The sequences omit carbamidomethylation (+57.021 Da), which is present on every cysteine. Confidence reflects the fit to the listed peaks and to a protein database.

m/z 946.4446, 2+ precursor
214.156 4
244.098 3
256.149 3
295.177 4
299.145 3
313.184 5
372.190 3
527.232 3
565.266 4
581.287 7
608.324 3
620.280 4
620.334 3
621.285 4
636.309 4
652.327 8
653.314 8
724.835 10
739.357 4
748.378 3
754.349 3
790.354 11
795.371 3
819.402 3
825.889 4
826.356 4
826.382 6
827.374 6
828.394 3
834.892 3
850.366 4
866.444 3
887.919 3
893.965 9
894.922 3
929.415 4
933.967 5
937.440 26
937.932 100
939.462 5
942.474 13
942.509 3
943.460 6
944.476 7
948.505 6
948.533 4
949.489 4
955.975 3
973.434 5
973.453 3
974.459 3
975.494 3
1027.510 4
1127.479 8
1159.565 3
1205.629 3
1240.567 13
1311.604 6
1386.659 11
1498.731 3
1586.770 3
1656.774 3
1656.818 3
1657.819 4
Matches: {"QLAMHALNYTENEAMR": 0.99}
Chemical formula: C79H126N24O26S2
Monoisotopic mass: 1890.8717 Da
Observed mass: 1890.875 Da
Residues whose order the peaks leave open: Q1-A3, N8-Y9, T10-E11, E13-R16
Peak identities: prec-NH3 2+ 937.93 | prec-H2O 2+ 937.44 | y10 1240.57 | b12 1386.66 | y13 2+ 790.35 | y12 2+ 724.84 | y9 1127.48 | b6 652.33 | b5 581.29 | y11 1311.60 | b3 313.18 | a2 214.16 | b3-H2O 295.18 | y5 620.28 | y7 850.37 | b7-NH3 748.38

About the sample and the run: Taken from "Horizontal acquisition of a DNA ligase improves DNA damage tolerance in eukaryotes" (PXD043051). This one is from Adineta vaga. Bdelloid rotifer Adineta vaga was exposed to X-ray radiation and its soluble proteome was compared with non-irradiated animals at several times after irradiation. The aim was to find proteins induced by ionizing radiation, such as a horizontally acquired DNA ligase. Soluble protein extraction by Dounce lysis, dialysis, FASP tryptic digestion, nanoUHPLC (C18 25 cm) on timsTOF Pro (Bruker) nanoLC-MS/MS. Experimental condition: material: whole animal soluble protein extract. Proteins were cut into peptides with trypsin. Measurements were performed with timsTOF Pro as the instrument.